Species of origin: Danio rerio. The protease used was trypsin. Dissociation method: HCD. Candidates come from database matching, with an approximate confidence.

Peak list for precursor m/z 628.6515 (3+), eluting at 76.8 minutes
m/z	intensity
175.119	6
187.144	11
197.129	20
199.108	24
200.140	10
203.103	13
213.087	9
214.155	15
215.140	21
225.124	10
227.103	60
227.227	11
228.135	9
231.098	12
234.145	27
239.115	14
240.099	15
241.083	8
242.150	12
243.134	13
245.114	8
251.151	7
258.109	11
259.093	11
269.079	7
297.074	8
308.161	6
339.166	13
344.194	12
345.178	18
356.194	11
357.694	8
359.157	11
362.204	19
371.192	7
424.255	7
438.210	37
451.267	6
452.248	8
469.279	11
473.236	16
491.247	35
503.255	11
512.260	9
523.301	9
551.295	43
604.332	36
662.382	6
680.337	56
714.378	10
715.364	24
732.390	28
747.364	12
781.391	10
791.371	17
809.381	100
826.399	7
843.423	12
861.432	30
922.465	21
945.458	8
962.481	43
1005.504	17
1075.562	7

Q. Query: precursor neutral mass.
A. From (m/z − 1.00728) × 3 we get 1882.933 Da.

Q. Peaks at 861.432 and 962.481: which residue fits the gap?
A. Gap 101.049: threonine (T), residue mass 101.048.

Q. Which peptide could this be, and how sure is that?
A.
  HTQALEELTEQLEQSK (99%)

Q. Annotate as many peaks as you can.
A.
ion	m/z
int LT-CO	187.144
int LT-H2O	197.129
int TE-CO	203.103
int TE-H2O	213.087
int QL-CO	214.155
int LT	215.140
int LE-H2O	225.124
int TE	231.098
y2	234.145
b2	239.115
int EQ-H2O	240.099
int EE-H2O	241.083
int QL	242.150
int LE	243.134
int EQ	258.109
int EE	259.093
y3-H2O	344.194
y3-NH3	345.178
y6-H2O++	357.694
int TEQ	359.157
y3	362.204
int EQL	371.192
b4	438.210
y4-H2O	473.236
y4	491.247
b9-H2O++	503.255
b9++	512.260
a5	523.301
b5	551.295
y5	604.332
b6	680.337
y6-H2O	714.378
y6-NH3	715.364
y6	732.390
b7-H2O	791.371
b7	809.381
y7-H2O	843.423
y7	861.432
b8	922.465
y8-NH3	945.458
y8	962.481
b9-H2O	1005.504
y9	1075.562